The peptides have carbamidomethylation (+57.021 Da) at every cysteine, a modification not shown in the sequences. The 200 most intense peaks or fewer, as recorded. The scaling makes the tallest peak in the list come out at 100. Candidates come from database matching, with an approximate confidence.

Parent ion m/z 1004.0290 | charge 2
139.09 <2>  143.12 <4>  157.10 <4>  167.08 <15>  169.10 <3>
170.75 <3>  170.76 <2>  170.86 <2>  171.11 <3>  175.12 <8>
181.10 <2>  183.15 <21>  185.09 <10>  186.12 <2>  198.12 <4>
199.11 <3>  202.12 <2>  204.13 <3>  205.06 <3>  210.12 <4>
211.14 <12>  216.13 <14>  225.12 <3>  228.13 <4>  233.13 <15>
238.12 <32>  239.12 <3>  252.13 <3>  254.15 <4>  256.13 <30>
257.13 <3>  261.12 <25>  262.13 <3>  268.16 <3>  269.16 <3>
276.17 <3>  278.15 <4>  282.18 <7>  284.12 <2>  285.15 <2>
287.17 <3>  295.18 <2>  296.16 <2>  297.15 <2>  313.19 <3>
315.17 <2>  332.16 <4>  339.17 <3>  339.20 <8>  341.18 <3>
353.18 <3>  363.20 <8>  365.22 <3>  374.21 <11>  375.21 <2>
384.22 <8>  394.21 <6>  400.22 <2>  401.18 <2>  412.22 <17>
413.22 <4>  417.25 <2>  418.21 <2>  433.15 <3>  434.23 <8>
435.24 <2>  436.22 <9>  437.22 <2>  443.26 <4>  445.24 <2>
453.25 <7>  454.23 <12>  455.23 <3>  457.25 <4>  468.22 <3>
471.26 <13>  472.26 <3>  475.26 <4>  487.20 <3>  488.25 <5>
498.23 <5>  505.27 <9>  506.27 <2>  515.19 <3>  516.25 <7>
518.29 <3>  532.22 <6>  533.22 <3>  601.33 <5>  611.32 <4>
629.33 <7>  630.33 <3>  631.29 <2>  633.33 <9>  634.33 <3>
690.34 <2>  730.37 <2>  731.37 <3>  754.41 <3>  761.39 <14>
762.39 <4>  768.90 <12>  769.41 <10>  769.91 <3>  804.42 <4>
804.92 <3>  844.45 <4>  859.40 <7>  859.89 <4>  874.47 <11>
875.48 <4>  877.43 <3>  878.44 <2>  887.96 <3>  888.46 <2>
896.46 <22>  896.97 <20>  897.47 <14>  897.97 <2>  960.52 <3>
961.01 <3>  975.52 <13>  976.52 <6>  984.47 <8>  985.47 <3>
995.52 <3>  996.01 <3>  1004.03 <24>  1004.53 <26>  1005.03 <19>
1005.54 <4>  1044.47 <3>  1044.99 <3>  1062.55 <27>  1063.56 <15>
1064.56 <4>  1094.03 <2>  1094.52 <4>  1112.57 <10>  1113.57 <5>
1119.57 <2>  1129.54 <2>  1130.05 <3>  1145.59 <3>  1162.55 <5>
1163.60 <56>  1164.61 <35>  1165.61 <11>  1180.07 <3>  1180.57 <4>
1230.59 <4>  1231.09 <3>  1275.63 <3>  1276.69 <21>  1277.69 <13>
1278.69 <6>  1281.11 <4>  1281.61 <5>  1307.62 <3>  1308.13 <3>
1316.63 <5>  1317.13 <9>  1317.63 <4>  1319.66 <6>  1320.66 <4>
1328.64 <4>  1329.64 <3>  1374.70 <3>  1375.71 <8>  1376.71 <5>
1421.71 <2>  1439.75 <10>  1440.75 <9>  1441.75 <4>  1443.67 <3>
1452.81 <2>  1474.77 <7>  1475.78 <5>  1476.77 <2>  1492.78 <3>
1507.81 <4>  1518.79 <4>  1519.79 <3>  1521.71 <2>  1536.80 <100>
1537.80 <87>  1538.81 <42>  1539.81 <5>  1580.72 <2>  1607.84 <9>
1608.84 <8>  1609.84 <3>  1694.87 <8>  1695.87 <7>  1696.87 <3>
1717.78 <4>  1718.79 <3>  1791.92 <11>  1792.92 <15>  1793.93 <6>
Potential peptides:
#1 SKPSAPYITSTLQQAASTR 99%
Mods: none
Calculated mass: 2006.0433 Da
Precursor error: +0.1 ppm
Matched intensity: 72%
Backbone bonds with an ion: 18 of 18
From protein: DNA topoisomerase 1 (topA, B6EJI6)
Neutral mass: 2006.043 Da
Stretches of unproven order: none
Explained peaks:
1536.80,y14
1537.80,y14 isotope
1163.60,y11
1538.81,y14 2nd isotope
1164.61,y11 isotope
238.12,internal-PSA-H2O
256.13,internal-PSA
1062.55,y10
1004.53,parent(2+) isotope
261.12,internal-PY
1004.03,parent(2+)
896.46,y17(2+)
1276.69,y12
896.97,y17(2+) isotope
1005.03,parent(2+) 2nd isotope
1063.56,y10 isotope
1792.92,y17 isotope
233.13,internal-PY-CO
167.08,internal-PS-H2O
761.39,y7
216.13,b2
897.47,y17(2+) 2nd isotope
471.26,b5
1277.69,y12 isotope
975.52,y9
454.23,b5-NH3
768.90,y14(2+)
374.21,internal-PYI
1791.92,y17
1165.61,y11 2nd isotope
874.47,y8
185.09,internal-PS
769.41,y14(2+) isotope
1439.75,y13
633.33,y6
1440.75,y13 isotope
505.27,y5
1607.84,y15
434.23,y4
1694.87,y16
363.20,y3
175.12,y1
1608.84,y15 isotope
384.22,internal-KPSA
629.33,internal-PSAPYI
1695.87,y16 isotope
453.25,b5-H2O
516.25,internal-PSAPY
976.52,y9 isotope
1793.93,y17 2nd isotope
1278.69,y12 2nd isotope
488.25,y5-NH3
1539.81,y14 3rd isotope
762.39,y7 isotope
875.48,y8 isotope
1005.54,parent(2+) 3rd isotope
198.12,b2-H2O
475.26,internal-PYIT
332.16,internal-APY
804.42,y15(2+)
1064.56,y10 2nd isotope
157.10,internal-PS-CO
1441.75,y13 2nd isotope
443.26,a5
1518.79,y14-H2O
844.45,b8
262.13,internal-PY isotope
257.13,internal-PSA isotope
353.18,internal-PSAP
1696.87,y16 2nd isotope
804.92,y15(2+) isotope
1519.79,y14-H2O isotope
313.19,b3
634.33,y6 isotope
1609.84,y15 2nd isotope
239.12,internal-PSA-H2O isotope
769.91,y14(2+) 2nd isotope
995.52,parent-NH3(2+)
887.96,y17-NH3(2+)
1145.59,y11-H2O
630.33,internal-PSAPYI isotope
169.10,internal-AP
996.01,parent-NH3(2+) isotope
276.17,y2
472.26,b5 isotope
731.37,b7
455.23,b5-NH3 isotope
199.11,b2-NH3
960.52,y18(2+)
295.18,b3-H2O
435.24,y4 isotope
506.27,y5 isotope
375.21,internal-PYI isotope
400.22,b4
445.24,internal-APYI
296.16,b3-NH3
897.97,y17(2+) 3rd isotope
888.46,y17-NH3(2+) isotope

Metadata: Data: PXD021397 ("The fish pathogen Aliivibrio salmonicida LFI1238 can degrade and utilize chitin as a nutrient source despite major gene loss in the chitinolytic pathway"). Sample organism: Aliivibrio salmonicida LFI1238. Experimental condition: strain: LFI1238; medium: minimal medium with 1% beta-chitin as sole carbon source; time: mid-exponential phase. Proteins were subjected to digestion with trypsin. Spectra from Q Exactive, fragmentation method HCD.